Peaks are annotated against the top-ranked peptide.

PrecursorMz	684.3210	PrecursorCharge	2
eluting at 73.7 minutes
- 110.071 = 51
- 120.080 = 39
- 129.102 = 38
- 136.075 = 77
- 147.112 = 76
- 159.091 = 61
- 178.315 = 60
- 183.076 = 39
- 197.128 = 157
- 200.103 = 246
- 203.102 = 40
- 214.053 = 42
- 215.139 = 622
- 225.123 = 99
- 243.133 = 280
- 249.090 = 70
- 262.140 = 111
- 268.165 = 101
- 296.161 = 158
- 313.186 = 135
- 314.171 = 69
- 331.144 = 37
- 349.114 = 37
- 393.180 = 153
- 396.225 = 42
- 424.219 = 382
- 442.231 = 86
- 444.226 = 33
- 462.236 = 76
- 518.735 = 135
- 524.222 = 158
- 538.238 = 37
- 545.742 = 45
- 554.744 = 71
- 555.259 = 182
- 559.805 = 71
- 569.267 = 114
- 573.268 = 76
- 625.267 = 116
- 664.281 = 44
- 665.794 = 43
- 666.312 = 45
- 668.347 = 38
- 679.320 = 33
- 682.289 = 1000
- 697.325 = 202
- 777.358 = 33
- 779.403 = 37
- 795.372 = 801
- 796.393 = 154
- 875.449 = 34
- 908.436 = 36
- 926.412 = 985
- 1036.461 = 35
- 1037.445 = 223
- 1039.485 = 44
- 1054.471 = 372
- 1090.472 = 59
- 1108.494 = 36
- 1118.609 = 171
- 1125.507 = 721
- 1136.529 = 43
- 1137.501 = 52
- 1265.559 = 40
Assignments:
y1 147.112
y2 262.140
y3 393.180
y4 524.222
y5 625.267
y6 682.289
y7 795.372
y8 926.412
y9 1054.471
y10 1125.507
b2 243.133
b3 314.171
b4 442.231
b5 573.268
y1-H2O 129.102
y6-H2O 664.281
y7-H2O 777.358
y9-H2O 1036.461
y9-NH3 1037.445
y9-H2O++ 518.735
y10-NH3++ 554.744
b2-H2O 225.123
b3-H2O 296.161
b4-H2O 424.219
b5-H2O 555.259
b6-H2O 668.347
a2 215.139
int. AQ 200.103
int. LAQ 313.186
int. AQM 331.144
int. LAQM 444.226
Sequence: ELAQMLGTMMDK (firm)
Modifications: none
Formula: C56H98N14O19S3
Calculated monoisotopic mass: 1366.6295 Da
Intensity explained: 77%
Bonds covered: 10 of 11
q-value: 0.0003
Observed mass: 1366.627 Da
Order taken from the database: E1-L2

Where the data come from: Species in the dataset: Yarrowia lipolytica and Rhodotorula toruloides. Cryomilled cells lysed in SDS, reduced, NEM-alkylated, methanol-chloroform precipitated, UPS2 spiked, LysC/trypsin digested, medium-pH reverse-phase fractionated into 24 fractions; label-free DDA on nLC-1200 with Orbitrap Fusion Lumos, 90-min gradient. Conditions of this sample: strain: IFO0880; material: cells; method: label-free data-dependent acquisition, Orbitrap Fusion Lumos. Cleavage enzyme: trypsin. Fragmentation technique: HCD.